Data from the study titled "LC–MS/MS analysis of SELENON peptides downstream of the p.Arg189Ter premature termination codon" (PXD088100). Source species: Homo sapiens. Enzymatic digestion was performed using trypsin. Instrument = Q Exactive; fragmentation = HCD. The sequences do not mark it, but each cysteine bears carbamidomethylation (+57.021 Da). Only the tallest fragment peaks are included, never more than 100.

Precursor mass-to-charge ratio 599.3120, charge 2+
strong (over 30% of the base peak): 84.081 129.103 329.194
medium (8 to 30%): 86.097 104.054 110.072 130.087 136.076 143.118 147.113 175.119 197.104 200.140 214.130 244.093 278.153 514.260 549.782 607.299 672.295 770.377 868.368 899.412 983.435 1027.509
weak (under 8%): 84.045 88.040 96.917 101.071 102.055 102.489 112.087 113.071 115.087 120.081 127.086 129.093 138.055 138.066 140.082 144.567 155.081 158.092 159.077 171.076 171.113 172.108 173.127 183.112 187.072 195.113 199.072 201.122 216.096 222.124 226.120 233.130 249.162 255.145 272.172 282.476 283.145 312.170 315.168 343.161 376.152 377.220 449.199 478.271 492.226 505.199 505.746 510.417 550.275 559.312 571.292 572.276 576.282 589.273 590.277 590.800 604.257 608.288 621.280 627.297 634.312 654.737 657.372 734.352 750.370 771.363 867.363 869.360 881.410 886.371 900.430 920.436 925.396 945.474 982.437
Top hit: VAKEYETVMK
Posterior probability: 0.99
Alternatives: none in contention
Theoretical neutral mass: 1196.6111 Da; Intensity explained: 45%; Backbone bonds with an ion: 8 of 9; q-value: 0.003; Species: Homo sapiens; Precursor neutral mass: 1196.609 Da; Stretches of unproven order: Y5-E6
What each peak is: 147.113 y1 | 278.153 y2 | 377.220 y3 | 478.271 y4 | 770.377 y6 | 899.412 y7 | 1027.509 y8 | 514.260 y8++ | 549.782 y9++ | 171.113 b2 | 129.103 y1-H2O | 130.087 y1-NH3 | 590.277 y5-NH3 | 881.410 y7-H2O | 505.746 y8-NH3++ | 143.118 a2 | 590.800 parent-NH3++ | 84.045 immonium E-H2O | 84.081 immonium K-NH3 | 102.055 immonium E | 104.054 immonium M | 136.076 immonium Y